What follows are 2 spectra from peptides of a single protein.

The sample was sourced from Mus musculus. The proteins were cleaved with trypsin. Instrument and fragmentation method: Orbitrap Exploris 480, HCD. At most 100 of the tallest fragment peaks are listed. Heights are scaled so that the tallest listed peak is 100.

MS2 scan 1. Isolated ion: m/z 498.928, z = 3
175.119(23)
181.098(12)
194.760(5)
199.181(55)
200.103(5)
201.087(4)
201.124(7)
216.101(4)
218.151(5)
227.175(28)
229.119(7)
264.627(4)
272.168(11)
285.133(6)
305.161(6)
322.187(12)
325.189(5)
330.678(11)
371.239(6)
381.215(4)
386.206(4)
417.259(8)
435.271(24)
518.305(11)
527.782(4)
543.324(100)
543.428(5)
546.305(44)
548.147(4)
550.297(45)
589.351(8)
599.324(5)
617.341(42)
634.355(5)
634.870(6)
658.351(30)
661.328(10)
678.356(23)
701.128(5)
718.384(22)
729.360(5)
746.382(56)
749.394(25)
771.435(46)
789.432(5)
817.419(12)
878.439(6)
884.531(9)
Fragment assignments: y1 (175.119), y2 (322.187), y3 (435.271), y4 (550.297), y5 (678.356), y6 (749.394), y7 (878.439), b3 (417.259), b4 (546.305), b5 (617.341), b6 (746.382), b7 (817.419), y2-NH3 (305.161), y5-NH3 (661.328), y5-H2O^2 (330.678), b5-H2O (599.324), b6-NH3 (729.360), a4 (518.305), a6 (718.384), internal AQ (200.103), internal EA (201.087), internal DL-CO (201.124), internal DL (229.119)
Possible peptides: {"RLFEAEAQDLFR": "very high, 99%"}

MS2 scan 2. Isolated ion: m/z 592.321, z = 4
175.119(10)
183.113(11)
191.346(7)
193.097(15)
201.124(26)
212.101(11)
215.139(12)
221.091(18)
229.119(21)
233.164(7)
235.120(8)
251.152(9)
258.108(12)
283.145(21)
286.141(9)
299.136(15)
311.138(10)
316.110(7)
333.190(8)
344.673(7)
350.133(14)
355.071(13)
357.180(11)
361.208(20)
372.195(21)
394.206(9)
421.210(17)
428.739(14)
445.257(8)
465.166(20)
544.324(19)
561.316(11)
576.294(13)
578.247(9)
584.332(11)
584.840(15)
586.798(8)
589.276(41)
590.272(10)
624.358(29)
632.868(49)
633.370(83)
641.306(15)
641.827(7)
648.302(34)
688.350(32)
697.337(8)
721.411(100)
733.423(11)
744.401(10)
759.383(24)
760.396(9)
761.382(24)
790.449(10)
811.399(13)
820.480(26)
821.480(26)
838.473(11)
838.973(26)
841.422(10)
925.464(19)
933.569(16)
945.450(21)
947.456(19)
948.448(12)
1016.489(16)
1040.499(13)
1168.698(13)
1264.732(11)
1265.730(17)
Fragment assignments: y5 (624.358), y6 (721.411), y6^2 (361.208), y7 (820.480), y8 (933.569), y11 (1264.732), y11^2 (632.868), y15^2 (838.473), b2 (229.119), b3 (286.141), b5 (578.247), a2 (201.124), internal PNS (299.136), internal GYE (350.133), internal LPPH (445.257), internal DGYE (465.166), internal PPHLV (544.324), y7 13C (821.480)
Possible peptides: {"LDGYELPNSLPPHLVPPSHRK": "very high, 99%"}

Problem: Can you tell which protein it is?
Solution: EH domain-containing protein 4 (Ehd4, Q9EQP2).

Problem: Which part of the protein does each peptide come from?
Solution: RLFEAEAQDLFR (272-283), LDGYELPNSLPPHLVPPSHRK (515-535).

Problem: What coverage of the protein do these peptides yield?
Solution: Out of 541 residues, 33; that is 6%.